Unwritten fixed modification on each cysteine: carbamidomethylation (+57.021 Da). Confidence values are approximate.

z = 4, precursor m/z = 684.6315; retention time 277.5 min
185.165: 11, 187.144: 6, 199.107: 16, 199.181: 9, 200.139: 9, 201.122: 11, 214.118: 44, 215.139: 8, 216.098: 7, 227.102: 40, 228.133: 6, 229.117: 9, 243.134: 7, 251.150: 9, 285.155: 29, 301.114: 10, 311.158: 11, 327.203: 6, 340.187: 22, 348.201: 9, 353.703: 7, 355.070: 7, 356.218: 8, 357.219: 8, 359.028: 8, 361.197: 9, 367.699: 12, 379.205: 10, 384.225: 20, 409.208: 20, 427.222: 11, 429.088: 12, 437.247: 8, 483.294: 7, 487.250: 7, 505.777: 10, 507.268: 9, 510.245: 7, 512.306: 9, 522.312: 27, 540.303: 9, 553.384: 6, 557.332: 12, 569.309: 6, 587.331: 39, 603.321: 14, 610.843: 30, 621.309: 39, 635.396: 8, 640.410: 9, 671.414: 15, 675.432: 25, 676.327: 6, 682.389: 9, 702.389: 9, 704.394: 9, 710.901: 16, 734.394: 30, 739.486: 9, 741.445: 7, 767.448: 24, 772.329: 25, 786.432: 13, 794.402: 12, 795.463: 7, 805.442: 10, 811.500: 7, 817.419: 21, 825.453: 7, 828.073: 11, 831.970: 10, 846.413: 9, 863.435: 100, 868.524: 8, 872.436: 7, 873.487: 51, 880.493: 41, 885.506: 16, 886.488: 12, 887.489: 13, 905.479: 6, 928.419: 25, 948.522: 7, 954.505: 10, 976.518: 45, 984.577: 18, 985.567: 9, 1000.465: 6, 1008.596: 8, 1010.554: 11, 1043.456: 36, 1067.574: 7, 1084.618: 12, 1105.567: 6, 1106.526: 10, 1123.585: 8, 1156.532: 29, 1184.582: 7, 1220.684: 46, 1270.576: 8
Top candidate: HLQQNIEIPEISLPIHPMITNVAK
Confidence in the match: 99%
Monoisotopic mass: 2734.4840 Da
Explained intensity: 46%
Protein: Cytoplasmic dynein 1 heavy chain 1 (DYNC1H1, Q14204)
Position in protein: 195-218
Species: Homo sapiens
Order not fixed by the main ion series: H1-L2, S12-L13, P14-I15, P17-K24
Ion assignments: 200.139 y2-18, 201.122 y2-17, 251.150 b2, 285.155 internal-NVA, 311.158 b5^2, 340.187 internal-EIP, 348.201 internal-PIH, 356.218 internal-IEI, 361.197 b3-18, 367.699 b6^2, 379.205 b3, 437.247 y8^2, 505.777 y9^2, 507.268 b4, 540.303 internal-PEISL, 587.331 y16^3, 610.843 y11^2, 621.309 b5, 702.389 y13-17^2, 710.901 y13^2, 734.394 b6, 767.448 y14^2, 786.432 y21^3, 831.970 y15^2, 846.413 b7-17, 863.435 b7, 873.487 y8, 880.493 y16^2, 948.522 a8, 976.518 b8, 1010.554 y9, 1220.684 y11

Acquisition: Taxonomy: Homo sapiens. The sample: material: cell lysate tryptic digest; method: 1D RP UHPLC-MS/MS, 480 min gradient. Which fragmentation method? HCD.